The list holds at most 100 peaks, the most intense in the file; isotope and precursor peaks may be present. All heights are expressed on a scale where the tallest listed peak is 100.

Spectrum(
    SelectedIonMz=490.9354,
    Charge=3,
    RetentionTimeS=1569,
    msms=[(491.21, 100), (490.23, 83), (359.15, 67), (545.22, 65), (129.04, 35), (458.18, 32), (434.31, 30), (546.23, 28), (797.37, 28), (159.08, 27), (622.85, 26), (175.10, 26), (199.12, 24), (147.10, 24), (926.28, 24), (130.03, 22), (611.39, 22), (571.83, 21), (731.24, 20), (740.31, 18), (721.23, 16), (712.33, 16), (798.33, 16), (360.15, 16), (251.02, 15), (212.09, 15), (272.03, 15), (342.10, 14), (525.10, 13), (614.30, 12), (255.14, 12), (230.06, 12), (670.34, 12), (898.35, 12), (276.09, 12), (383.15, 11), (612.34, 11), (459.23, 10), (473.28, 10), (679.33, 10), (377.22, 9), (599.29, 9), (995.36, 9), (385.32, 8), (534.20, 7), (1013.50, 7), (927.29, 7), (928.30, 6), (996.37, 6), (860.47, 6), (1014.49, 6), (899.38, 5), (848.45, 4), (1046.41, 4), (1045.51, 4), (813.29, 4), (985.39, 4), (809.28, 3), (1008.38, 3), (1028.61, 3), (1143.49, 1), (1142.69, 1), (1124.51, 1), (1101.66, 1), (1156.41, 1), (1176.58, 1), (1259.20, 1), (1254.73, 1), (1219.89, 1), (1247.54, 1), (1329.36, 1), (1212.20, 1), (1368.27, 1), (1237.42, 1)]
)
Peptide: LIRVEEGESVSPR
Assignment confidence: 0.99
Other possibilities: none close
Mods: none
Chemical formula: C62H107N19O22
Calculated mass: 1469.7838 Da
Cleavages seen: 11 of 12
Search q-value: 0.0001
Measured neutral mass: 1469.784 Da
Order not shown by the fragments: V4-E5
Matched peaks:
359.15  y3
545.22  y5
458.18  y4
546.23  y5+i
797.37  b7
622.85  y11²⁺
175.10  y1
199.12  a2
926.28  b8
611.39  b5
731.24  y7
740.31  b6
798.33  b7+i
360.15  y3+i
272.03  y2
342.10  y3-NH3
255.14  y2-NH3
230.06  y4²⁺
670.34  y12-H2O²⁺
383.15  b3
612.34  b5+i
459.23  y4+i
679.33  y12²⁺
1013.50  b9
927.29  b8+i
860.47  y8

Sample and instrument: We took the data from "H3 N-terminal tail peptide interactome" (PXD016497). Sample: Xenopus laevis. Sample conditions: material: egg extract; extract: biotinylated H3.3 N-terminal tail peptide pull-down, streptavidin beads. The sample was digested using trypsin. MS instrument: Orbitrap Fusion | fragmentation: HCD. The fragment scans are low resolution (about ±0.5 m/z).